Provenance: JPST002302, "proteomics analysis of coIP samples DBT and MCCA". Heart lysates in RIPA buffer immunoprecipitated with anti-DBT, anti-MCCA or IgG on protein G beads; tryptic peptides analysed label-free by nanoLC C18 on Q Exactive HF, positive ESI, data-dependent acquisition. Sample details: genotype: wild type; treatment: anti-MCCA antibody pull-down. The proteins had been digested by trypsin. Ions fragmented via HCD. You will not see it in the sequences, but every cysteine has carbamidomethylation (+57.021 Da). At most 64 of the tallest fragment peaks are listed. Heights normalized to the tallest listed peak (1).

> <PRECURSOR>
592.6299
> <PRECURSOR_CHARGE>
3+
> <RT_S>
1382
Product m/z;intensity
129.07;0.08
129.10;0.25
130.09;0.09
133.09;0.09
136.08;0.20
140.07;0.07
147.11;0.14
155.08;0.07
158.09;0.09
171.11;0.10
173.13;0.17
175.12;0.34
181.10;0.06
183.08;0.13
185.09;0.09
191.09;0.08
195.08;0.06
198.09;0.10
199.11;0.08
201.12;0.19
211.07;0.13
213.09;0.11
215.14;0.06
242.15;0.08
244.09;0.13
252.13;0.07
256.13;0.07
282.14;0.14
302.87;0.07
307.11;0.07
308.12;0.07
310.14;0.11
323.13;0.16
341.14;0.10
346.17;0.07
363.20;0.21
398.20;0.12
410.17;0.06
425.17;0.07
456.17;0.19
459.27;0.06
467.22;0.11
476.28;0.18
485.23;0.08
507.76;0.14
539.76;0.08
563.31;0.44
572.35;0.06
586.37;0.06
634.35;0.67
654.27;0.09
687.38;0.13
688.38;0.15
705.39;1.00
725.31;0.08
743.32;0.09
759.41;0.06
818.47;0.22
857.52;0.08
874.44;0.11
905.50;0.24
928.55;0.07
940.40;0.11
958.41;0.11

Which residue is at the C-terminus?
Arginine, i.e. R.

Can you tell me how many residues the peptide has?
17 amino acid residues.

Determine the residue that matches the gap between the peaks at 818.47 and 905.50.
Spacing 87.03 -> serine (S), residue mass 87.03.

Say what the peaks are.
mz,ion
175.12,y1
363.20,y3
476.28,y4
563.31,y5
634.35,y6
705.39,y7
818.47,y8
905.50,y9
743.32,b7
958.41,b9
158.09,y1-NH3
346.17,y3-NH3
687.38,y7-H2O
213.09,b2-H2O
341.14,b3-H2O
456.17,b4-H2O
654.27,b6-H2O
725.31,b7-H2O
940.40,b9-H2O
171.11,int(PT-CO)
173.13,int(SL-CO)
181.10,int(PT-H2O)
199.11,int(PT)
201.12,int(SL)
244.09,int(QD)
398.20,int(PTAQ)
485.23,int(PTAQS)

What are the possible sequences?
{"ETQDPTAQSLAASLSTR": "99%"}

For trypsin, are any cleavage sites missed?
There are none.

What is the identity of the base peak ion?
m/z 705.39 corresponds to y7, i.e. the last 7 residues (AASLSTR), charge 1+.

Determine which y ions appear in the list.
y1, y3, y4, y5, y6, y7, y8 and y9.